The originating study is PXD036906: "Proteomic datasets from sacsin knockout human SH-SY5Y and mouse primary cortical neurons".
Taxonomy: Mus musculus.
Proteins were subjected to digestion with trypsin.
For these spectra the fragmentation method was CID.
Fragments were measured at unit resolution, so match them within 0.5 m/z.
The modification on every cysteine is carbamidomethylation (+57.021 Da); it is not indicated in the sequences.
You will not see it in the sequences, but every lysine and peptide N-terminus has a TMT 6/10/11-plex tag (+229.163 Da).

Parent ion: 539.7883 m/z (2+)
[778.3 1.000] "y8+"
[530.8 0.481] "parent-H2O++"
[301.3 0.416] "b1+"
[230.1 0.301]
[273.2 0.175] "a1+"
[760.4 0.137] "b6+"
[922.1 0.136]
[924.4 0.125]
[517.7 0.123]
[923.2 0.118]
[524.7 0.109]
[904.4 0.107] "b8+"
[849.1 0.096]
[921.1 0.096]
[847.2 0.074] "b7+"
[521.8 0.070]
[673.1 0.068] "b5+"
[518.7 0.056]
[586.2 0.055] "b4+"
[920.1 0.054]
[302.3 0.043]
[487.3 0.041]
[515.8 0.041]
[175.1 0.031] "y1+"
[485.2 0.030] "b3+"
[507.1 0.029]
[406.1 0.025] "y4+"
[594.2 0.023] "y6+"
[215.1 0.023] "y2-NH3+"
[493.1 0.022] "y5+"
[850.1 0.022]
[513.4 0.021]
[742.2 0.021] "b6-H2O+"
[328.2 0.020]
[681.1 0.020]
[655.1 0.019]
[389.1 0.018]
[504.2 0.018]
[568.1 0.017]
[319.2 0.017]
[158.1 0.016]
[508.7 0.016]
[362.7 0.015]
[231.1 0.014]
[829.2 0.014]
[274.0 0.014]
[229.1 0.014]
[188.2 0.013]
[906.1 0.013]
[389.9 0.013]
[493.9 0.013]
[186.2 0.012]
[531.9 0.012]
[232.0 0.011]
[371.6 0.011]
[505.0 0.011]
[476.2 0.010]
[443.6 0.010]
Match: APSTSSSGR
Est. probability: 0.99
Mods: only the fixed ones; Error: +0.3 ppm; Intensity explained: 59%; Cleavages seen: 7 of 8; Taxon: Mus musculus; Observed mass: 1077.562 Da; Order not shown by the fragments: P2-S3